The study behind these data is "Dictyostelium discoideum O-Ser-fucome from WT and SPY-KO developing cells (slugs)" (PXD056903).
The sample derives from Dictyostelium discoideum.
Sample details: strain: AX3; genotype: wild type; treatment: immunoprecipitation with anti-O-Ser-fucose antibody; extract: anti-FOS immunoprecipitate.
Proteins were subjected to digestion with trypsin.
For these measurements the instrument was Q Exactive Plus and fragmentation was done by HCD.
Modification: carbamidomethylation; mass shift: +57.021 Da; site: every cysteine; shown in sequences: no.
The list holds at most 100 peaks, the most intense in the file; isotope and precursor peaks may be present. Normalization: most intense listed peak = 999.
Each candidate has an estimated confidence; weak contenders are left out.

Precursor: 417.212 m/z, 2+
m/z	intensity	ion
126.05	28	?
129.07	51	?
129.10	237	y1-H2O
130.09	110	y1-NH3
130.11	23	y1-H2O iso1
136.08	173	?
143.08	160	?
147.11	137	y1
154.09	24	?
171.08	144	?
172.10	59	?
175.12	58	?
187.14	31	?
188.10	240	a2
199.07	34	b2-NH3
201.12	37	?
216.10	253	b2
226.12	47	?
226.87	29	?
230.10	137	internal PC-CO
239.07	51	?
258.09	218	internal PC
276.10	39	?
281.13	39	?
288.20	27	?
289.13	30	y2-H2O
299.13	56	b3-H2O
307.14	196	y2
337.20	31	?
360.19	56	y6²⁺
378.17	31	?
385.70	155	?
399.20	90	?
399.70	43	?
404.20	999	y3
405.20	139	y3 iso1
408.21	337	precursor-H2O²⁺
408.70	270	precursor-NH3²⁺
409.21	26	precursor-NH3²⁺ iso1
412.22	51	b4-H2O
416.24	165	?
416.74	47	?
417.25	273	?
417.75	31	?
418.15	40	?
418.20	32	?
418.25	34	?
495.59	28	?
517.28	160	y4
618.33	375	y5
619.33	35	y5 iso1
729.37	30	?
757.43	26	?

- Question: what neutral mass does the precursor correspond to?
  832.409 Da, calculated as (m/z − 1.00728) × 2.

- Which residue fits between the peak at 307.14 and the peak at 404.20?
  The separation is 97.06, consistent with proline (P) at residue mass 97.05.

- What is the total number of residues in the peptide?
  Its length is 7 residues.

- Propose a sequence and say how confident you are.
  NTTIPCK (0.99)

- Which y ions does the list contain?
  y1, y2, y3, y4, y5 and y6.

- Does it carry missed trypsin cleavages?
  None were missed.

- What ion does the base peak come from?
  m/z 404.20, ion y3, the last 3 residues (PCK), charge 1+.

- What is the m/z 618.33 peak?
  It is y5 at m/z 618.33: the last 5 residues (TIPCK), charge 1+.